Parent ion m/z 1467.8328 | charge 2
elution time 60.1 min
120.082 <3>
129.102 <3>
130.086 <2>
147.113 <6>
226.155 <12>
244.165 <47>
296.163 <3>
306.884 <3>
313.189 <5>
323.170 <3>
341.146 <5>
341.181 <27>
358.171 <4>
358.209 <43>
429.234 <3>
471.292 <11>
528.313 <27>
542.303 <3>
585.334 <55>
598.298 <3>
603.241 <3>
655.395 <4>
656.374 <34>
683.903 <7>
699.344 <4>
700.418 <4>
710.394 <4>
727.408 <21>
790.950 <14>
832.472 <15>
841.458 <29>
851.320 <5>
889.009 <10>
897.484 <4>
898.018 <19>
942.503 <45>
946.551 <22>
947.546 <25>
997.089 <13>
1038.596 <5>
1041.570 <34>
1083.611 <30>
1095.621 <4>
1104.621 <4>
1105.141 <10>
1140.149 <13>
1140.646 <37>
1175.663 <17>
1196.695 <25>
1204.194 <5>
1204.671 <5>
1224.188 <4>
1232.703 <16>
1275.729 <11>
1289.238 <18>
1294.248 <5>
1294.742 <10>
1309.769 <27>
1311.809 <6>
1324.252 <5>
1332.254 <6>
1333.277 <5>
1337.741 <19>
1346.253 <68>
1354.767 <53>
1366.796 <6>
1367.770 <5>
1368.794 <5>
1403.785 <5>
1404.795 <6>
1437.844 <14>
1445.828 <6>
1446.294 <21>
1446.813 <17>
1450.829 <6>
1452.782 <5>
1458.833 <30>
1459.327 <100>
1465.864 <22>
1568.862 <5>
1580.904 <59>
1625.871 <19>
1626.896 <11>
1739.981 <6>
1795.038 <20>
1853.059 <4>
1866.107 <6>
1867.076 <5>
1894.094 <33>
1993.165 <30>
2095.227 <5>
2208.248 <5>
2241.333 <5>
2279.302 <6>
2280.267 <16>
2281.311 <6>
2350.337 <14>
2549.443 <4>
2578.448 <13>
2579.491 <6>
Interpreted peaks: 147.113 (y1 +K); 244.165 (y2 +P); 358.209 (y3 +N); 471.292 (y4 +L); 528.313 (y5 +G); 585.334 (y6 +G); 656.374 (y7 +A); 727.408 (y8 +A); 841.458 (y9 +N); 942.503 (y10 +T); 1041.570 (y11 +V); 1140.646 (y12 +V); 1354.767 (y14 +TL); 1568.862 (y16 +VD); 1625.871 (y17 +G); 1294.248 (y25^2); 1367.770 (y26^2 +F); 700.418 (b6); 946.551 (b8 +VF); 1083.611 (b9 +H); 1196.695 (b10 +L); 1309.769 (b11 +L); 1366.796 (b12 +G); 1465.864 (b13 +V); 1580.904 (b14 +D); 790.950 (b14^2); 1795.038 (b16 +TL); 898.018 (b16^2); 1894.094 (b17 +V); 947.546 (b17^2); 1993.165 (b18 +V); 997.089 (b18^2); 2208.248 (b20 +TN); 1104.621 (b20^2); 2279.302 (b21 +A); 1140.149 (b21^2); 2350.337 (b22 +A); 1175.663 (b22^2); 1204.194 (b23^2 +G); 1232.703 (b24^2 +G); 1289.238 (b25^2 +L); 1346.253 (b26^2 +N); 129.102 (y1-H2O); 130.086 (y1-NH3); 226.155 (y2-H2O); 341.181 (y3-NH3); 710.394 (y8-NH3); 1337.741 (y14-NH3); 1452.782 (y15-NH3); 832.472 (b15-H2O^2); 889.009 (b16-H2O^2); 1038.596 (b19-H2O^2); 1095.621 (b20-H2O^2); 1224.188 (b24-NH3^2); 1866.107 (a17); 1458.833 (precursor-H2O^2); 1459.327 (precursor-NH3^2); 358.171 (int TNAA); 429.234 (int VDTL); 120.082 (F immonium); 1294.742 (y25^2+i)
Proposed peptide: VTFPVRVFHLLGVDTLVVTNAAGGLNPK
Match confidence: near certain
Mass error: +0.7 ppm | Intensity explained: 83% | Bonds covered: 22 of 27 | Neutral mass: 2933.651 Da | Stretches of unproven order: V1-T2, P4-R6, V7-F8, T15-L16

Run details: Derived from Homo sapiens. Digestion: trypsin. Method used for fragmentation: HCD.